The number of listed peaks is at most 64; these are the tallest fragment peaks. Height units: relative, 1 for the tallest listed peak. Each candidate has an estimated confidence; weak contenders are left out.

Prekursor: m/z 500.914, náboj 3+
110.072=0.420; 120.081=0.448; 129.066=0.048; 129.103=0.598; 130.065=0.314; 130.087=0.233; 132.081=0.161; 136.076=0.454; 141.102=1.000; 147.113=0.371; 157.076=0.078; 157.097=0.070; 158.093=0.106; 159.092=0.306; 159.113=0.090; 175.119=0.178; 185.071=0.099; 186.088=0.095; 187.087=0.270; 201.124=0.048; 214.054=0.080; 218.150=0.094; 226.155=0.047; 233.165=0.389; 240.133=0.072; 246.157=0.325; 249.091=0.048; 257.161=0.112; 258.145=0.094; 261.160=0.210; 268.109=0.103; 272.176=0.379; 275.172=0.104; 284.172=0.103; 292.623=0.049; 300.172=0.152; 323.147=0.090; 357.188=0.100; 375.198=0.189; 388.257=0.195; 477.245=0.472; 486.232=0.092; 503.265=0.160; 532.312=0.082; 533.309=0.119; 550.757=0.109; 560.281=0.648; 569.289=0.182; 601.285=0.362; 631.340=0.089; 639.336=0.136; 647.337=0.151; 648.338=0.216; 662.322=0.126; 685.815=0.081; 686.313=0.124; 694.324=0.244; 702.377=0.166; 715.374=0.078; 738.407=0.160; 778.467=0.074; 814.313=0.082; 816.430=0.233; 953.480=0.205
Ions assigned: 129.103: y_1-H2O; 477.245: y_8++; 110.072: H immonium; 272.176: a_2; 147.113: y_1; 601.285: y_10++; 159.092: W immonium; 694.324: y_11++; 816.430: y_7; 130.087: y_1-NH3; 953.480: y_8; 388.257: y_3; 569.289: y_10-CH4SO++; 702.377: y_6; 300.172: b_2; 662.322: y_11-CH4SO++; 686.313: y_11-NH3++ isotope; 257.161: y_2-H2O; 550.757: y_9++; 275.172: y_2; 258.145: y_2-NH3; 323.147: internal HNA; 631.340: y_5; 685.815: y_11-NH3++
Sequence: LWTM[+15.9949]HNAQDLQK (99%)
PTMs: oxidation on M4
Elemental formula: C65H101N19O20S
Calculated mass: 1499.7191 Da
Cleavages seen: 10 of 11
Species: Homo sapiens
Precursor neutral mass: 1499.720 Da

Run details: The material is from Homo sapiens. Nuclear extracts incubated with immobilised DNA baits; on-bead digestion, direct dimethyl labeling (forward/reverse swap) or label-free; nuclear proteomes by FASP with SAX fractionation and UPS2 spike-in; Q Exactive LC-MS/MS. Sample conditions: treatment: SP1 motif DNA; method: label-free. Protease for the digest: trypsin. Acquired with HCD fragmentation.